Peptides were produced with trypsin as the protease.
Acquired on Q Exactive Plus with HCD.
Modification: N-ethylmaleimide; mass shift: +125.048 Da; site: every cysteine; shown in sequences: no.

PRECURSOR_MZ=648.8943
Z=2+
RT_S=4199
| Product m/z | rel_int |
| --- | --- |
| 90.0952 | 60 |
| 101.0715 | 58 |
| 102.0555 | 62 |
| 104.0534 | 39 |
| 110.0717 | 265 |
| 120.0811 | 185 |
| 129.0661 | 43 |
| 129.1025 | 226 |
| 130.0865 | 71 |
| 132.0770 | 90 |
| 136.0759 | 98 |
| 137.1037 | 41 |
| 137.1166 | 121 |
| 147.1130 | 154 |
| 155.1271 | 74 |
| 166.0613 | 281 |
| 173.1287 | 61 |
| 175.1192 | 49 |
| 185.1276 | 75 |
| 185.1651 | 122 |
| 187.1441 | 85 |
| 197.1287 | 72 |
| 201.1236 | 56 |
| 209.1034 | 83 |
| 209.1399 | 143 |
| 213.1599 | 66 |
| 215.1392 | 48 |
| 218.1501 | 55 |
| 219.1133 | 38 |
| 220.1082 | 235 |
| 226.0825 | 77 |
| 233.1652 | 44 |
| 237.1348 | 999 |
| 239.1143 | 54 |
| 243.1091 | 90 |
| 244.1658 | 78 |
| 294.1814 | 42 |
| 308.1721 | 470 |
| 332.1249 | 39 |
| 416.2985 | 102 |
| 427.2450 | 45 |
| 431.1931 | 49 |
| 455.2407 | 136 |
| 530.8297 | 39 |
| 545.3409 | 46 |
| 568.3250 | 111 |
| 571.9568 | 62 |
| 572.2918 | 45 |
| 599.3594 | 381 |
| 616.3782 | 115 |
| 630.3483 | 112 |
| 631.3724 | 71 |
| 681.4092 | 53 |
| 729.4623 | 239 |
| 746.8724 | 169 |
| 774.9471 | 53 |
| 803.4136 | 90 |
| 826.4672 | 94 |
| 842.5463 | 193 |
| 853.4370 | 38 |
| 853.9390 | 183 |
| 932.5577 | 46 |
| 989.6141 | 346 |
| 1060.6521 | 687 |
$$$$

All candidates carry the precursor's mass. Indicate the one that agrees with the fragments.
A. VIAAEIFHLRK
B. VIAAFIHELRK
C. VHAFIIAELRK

Answer: C

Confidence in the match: 99%
Peak assignments: 147.1130 y1, 416.2985 y3, 545.3409 y4, 616.3782 y5, 729.4623 y6, 842.5463 y7, 989.6141 y8, 1060.6521 y9, 530.8297 y9++, 599.3594 y10++, 237.1348 b2, 308.1721 b3, 455.2407 b4, 568.3250 b5, 681.4092 b6, 129.1025 y1-H2O, 130.0865 y1-NH3, 209.1399 a2, 427.2450 a4, 185.1276 int IA, 209.1034 int HA, 219.1133 int AF, 102.0555 imm(E), 110.0717 imm(H), 120.0811 imm(F)